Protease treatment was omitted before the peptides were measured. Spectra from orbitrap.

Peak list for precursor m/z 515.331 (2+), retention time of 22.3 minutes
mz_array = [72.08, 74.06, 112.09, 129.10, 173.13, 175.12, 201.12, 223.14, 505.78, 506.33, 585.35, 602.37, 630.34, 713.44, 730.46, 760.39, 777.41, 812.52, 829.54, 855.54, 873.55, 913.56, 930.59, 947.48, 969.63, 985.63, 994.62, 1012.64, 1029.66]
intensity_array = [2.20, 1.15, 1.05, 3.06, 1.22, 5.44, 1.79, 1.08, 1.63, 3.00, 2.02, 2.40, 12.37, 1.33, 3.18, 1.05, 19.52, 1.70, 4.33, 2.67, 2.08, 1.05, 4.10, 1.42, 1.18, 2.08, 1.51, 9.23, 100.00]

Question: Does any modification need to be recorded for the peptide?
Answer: Modifications to report: none.

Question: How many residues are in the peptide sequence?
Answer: Its length is 9 residues.

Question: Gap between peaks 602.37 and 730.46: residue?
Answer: gap=128.09; residue=lysine (K); residue mass=128.09

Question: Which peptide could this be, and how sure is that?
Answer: VTVKSAIRR (confidence 0.99)

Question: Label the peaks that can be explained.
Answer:
- precursor, 1029.66
- y1, 175.12
- y7, 829.54
- y8, 930.59
- y6, 730.46
- precursor-H2O^2+, 506.33
- b8, 855.54
- y5, 602.37
- Imm-V, 72.08
- y5-NH3, 585.35
- b2, 201.12
- y7-NH3, 812.52
- y6-NH3, 713.44
- a2, 173.13
- Imm-T, 74.06
- Imm-R-NH3, 112.09
- y8-NH3, 913.56

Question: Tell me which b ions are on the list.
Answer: b2 and b8.

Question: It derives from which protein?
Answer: Large ribosomal subunit protein eL43 (RPL37A, P61513), residues 77 to 85.

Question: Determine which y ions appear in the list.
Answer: y1, y5, y6, y7 and y8.

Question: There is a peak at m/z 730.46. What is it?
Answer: At m/z 730.46 the ion is y6, which denotes the last 6 residues (KSAIRR), charge 1+.